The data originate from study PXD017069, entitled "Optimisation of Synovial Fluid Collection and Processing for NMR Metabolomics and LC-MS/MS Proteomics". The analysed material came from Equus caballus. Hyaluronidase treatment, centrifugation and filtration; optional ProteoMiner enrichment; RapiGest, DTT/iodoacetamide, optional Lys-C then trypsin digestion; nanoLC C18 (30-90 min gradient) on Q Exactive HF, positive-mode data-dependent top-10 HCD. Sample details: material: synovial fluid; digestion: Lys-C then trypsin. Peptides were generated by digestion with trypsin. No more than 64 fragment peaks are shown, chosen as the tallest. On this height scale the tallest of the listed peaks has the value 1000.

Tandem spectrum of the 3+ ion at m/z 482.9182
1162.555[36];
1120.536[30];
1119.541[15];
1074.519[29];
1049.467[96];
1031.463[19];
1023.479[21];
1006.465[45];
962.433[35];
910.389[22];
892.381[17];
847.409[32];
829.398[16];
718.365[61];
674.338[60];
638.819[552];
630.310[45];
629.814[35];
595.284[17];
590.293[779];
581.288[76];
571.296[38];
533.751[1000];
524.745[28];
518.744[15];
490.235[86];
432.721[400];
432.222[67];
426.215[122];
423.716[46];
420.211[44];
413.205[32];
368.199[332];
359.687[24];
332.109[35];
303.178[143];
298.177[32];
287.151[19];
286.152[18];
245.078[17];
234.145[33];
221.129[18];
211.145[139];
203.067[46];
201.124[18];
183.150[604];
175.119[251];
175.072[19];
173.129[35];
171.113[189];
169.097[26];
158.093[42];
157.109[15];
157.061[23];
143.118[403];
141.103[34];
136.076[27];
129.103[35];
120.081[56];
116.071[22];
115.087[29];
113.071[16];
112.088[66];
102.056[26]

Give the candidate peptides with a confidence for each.
  VAPLSDEFREGAR (prob. 99%)

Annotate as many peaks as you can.
102.06 imm(E)
112.09 imm(R-NH3)
120.08 imm(F)
141.10 internal-AP-CO
143.12 a2
157.11 y1-H2O
158.09 y1-NH3
169.10 internal-AP
171.11 b2
173.13 internal-LS-CO
175.07 internal-SD-CO
175.12 y1
183.15 internal-PL-CO
201.12 internal-LS
203.07 internal-SD
211.15 internal-PL
245.08 internal-DE
286.15 y3-NH3
298.18 internal-PLS
303.18 y3
332.11 internal-SDE
359.69 y6-NH3²⁺
368.20 y6²⁺
413.21 internal-PLSD
423.72 y7-H2O²⁺
426.22 y11³⁺
432.22 y4
432.72 y7²⁺
490.24 y8²⁺
524.75 y9-H2O²⁺
533.75 y9²⁺
571.30 y5-NH3
581.29 y10-H2O²⁺
590.29 y10²⁺
629.81 y11-H2O²⁺
630.31 y11-NH3²⁺
638.82 y11²⁺
674.34 y12²⁺
718.37 y6-NH3
847.41 y7-NH3
962.43 y8-NH3
1049.47 y9-NH3
1162.56 y10-NH3